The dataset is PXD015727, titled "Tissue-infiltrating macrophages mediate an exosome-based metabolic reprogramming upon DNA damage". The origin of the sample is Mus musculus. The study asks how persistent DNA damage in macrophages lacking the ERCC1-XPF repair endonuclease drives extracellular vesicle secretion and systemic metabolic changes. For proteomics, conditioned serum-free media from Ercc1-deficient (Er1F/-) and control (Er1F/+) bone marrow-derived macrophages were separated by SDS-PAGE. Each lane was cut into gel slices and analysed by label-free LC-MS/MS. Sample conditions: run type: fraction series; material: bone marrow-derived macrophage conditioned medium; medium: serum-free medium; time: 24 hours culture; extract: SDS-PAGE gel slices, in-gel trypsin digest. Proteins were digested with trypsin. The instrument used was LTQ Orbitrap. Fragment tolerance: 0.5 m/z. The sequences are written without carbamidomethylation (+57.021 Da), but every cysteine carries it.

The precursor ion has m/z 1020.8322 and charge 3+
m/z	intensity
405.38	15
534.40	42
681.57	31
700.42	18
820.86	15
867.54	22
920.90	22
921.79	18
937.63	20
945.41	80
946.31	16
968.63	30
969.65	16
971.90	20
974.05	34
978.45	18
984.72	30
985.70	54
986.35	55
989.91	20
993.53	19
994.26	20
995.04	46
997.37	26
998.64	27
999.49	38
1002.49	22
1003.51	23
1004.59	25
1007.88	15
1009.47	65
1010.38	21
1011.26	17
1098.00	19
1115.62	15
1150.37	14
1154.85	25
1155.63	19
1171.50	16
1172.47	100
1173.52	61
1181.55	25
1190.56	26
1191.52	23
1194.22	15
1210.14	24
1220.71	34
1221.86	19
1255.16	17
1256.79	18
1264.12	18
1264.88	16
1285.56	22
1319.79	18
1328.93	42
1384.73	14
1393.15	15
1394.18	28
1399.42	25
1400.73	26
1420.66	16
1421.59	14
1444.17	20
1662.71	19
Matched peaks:
405.38 y3
534.40 y4
681.57 y5
700.42 b6
820.86 y14 2+
867.54 y7
920.90 y16 2+
945.41 b16 2+
968.63 y8
969.65 y8 M+1
978.45 b8
985.70 y17 2+
1098.00 b19 2+
1115.62 y9
1172.47 y10
1173.52 y10 M+1
1190.56 b21 2+
1220.71 b10
1221.86 b10 M+1
1264.12 b22 2+
1285.56 y11
1319.79 b23-H2O 2+
1328.93 b23 2+
1393.15 b24 2+
1420.66 b12
1421.59 b12 M+1
1444.17 b25 2+
First choice: LKLEESYDLETVLQNLGM(+15.99)TDAFEETR
Confidence in the match: very high, 99%
Modified residues: oxidation on M18
Molecular formula: C132H210N32O49S
Theoretical neutral mass: 3059.4645 Da
Precursor mass error: +3.3 ppm
Share of listed intensity explained: 47%
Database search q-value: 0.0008
Taxon: Mus musculus
Measured neutral mass: 3059.475 Da